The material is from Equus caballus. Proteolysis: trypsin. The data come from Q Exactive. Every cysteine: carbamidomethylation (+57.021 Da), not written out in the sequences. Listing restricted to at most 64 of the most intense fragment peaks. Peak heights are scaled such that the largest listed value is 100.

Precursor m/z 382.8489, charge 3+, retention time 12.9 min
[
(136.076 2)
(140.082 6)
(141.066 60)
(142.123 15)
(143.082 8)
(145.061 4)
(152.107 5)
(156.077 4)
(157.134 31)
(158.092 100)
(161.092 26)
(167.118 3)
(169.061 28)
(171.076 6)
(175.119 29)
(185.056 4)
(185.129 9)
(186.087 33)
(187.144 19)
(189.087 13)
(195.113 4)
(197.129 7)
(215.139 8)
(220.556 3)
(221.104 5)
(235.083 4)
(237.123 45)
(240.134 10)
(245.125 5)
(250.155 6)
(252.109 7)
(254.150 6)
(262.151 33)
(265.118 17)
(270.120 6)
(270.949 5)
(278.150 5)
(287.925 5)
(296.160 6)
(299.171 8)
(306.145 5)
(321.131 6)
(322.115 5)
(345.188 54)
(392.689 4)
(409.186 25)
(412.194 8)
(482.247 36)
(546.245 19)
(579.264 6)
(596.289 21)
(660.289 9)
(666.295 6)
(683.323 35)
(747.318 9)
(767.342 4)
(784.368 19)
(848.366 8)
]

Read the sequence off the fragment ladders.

Precursor m/z 382.8489 at 3+ works out to 1145.525 Da neutral mass.

Take water plus a proton (19.018) as the start and read the y series from the C-terminus:
y1 175.119: +156.101 = R
y2 262.151: +87.032 = S
y3 409.186: +147.035 = M(+15.99)
y4 546.245: +137.059 = H
y5 660.289: +114.044 = N
y6 747.318: +87.029 = S
y7 848.366: +101.048 = T
Difference between MH+ and the last y ion: 298.17 = an unresolved gap

b series, N-terminal residue first, counted from a proton (1.007):
b2 186.087: +185.080 = a mass that would fit A + N, or G + Q
b3 299.171: +113.084 = L/I

That gives (185.080 Da)LTSNHM[Oxidation]SR; these steps do not settle the rest. L = Leu or Ile.

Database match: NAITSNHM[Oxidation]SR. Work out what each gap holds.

185.080 Da is NA, whose residues add up to 185.080.
Its calculated mass is 1145.525 Da, and the precursor gives 1145.525.

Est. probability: 99%
Fragment annotation: a2 = 158.092 | b2-17 = 169.061 | y1 = 175.119 | b2 = 186.087 | y2-17 = 245.125 | y2 = 262.151 | b3 = 299.171 | y3-64 = 345.188 | y3 = 409.186 | y4-64 = 482.247 | y4 = 546.245 | y5-64 = 596.289 | y5 = 660.289 | y6-64 = 683.323 | y6 = 747.318 | y7-64 = 784.368 | y7 = 848.366